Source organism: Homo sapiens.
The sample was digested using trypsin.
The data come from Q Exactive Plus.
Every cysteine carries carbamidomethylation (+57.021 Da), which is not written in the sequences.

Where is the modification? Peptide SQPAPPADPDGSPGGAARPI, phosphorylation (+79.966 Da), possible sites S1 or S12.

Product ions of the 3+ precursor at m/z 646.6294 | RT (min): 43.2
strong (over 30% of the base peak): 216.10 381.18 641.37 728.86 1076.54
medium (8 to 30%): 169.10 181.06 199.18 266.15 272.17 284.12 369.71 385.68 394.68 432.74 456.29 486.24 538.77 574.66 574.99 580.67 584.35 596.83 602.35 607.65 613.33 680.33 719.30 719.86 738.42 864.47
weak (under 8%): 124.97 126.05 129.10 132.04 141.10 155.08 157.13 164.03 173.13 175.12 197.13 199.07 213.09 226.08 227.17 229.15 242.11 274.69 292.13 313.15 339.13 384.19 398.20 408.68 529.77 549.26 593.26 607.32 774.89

Site: S12. Peptide: SQPAPPADPDGS[Phospho]PGGAARPI. The ion evidence from b2 at 216.10, b3 at 313.15 and b4 at 384.19 matches a modified S12 and not a modification on S1.

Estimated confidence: confident
Annotation: 728.86 y16-H3PO4++; 381.18 PPAD internal; 1076.54 y12-H3PO4; 216.10 b2; 641.37 y7; 680.33 y15-H3PO4++; 738.42 y8; 538.77 y12-H3PO4++; 864.47 y10-H3PO4; 584.35 y6; 169.10 PA internal; 369.71 y8++; 284.12 PAD internal; 266.15 PAP internal; 456.29 y4; 432.74 y10-H3PO4++; 549.26 PAPPAD internal; 593.26 PPADPD internal; 141.10 PA-CO internal; 384.19 b4; 229.15 y2; 313.15 b3; 199.07 b2-NH3; 155.08 PG internal; 213.09 DP internal